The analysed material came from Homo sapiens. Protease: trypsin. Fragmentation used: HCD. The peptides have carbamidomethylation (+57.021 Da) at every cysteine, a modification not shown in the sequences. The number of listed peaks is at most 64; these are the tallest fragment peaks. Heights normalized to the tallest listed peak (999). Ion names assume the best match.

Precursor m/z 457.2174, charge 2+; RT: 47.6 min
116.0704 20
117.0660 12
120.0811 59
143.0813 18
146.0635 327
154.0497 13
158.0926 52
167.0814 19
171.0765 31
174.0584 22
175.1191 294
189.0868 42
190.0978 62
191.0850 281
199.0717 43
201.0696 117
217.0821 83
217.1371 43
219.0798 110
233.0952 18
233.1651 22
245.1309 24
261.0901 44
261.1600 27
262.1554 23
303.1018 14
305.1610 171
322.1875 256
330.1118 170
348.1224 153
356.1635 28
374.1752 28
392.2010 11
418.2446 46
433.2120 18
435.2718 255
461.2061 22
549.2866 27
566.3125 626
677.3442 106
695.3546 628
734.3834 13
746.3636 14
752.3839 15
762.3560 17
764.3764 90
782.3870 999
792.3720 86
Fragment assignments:
175.1191 → y1
322.1875 → y2
435.2718 → y3
566.3125 → y4
695.3546 → y5
782.3870 → y6
219.0798 → b2
348.1224 → b3
158.0926 → y1-NH3
305.1610 → y2-NH3
418.2446 → y3-NH3
549.2866 → y4-NH3
677.3442 → y5-H2O
764.3764 → y6-H2O
201.0696 → b2-H2O
330.1118 → b3-H2O
191.0850 → a2
189.0868 → internal SE-CO
199.0717 → internal SE-H2O
217.0821 → internal SE
217.1371 → internal MI-CO
233.0952 → internal EM-CO
233.1651 → internal IF-CO
245.1309 → internal MI
261.0901 → internal EM
261.1600 → internal IF
356.1635 → internal EMI-H2O
374.1752 → internal EMI
392.2010 → internal MIF
461.2061 → internal SEMI
120.0811 → Imm-F
Putative peptide: MSEMIFR 99%
PTMs: none
Matched intensity: 87%
From protein: Cytochrome P450 4V2 (CYP4V2, Q6ZWL3)
Protein positions: 226-232
Observed mass: 912.420 Da